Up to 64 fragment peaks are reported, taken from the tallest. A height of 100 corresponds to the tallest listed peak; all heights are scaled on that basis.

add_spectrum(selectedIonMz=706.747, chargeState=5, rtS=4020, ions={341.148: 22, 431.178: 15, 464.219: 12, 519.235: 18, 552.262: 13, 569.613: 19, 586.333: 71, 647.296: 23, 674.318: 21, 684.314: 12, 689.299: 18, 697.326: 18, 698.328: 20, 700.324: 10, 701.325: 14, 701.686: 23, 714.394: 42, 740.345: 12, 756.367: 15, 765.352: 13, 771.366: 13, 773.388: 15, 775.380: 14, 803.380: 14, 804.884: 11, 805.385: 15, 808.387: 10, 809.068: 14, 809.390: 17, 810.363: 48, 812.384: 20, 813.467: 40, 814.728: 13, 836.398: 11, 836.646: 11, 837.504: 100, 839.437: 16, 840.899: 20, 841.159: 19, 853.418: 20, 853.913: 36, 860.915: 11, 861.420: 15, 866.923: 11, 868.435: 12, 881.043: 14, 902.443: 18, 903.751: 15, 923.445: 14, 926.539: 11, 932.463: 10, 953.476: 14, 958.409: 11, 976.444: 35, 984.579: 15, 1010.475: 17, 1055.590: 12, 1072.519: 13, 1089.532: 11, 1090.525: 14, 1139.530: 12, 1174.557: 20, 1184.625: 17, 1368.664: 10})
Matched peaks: {"b9": 976.444, "b13-NH3++": 698.328, "b7": 805.385, "y6": 756.367, "b10": 1089.532, "b9-H2O": 958.409}
Rank 1: GIDFKEDGNILGH[Oxidation]KLEYNYNSHNVYIM[Oxidation]ADK (speculative, 15%) / GIDFKEDGNILGHKLEYNYNSH[Oxidation]NVYIM[Oxidation]ADK (speculative, 15%) / GIDFKEDGNILGH[Oxidation]KLEYNYNSH[Oxidation]NVYIMADK (speculative, 5%)
The doubt is over which residue is modified.
Neutral mass: 3528.699 Da

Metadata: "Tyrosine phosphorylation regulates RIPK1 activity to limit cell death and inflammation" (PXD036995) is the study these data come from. Source organism: Homo sapiens. The sample: strain: HEK293T; material: cells; genotype: overexpression of Flag-tagged human RIPK1; treatment: anti-Flag pull-down of Flag-RIPK1; extract: anti-Flag immunoprecipitate, in-gel tryptic digest. The enzyme used for digestion was trypsin. Recorded with HCD fragmentation (instrument: Orbitrap Fusion).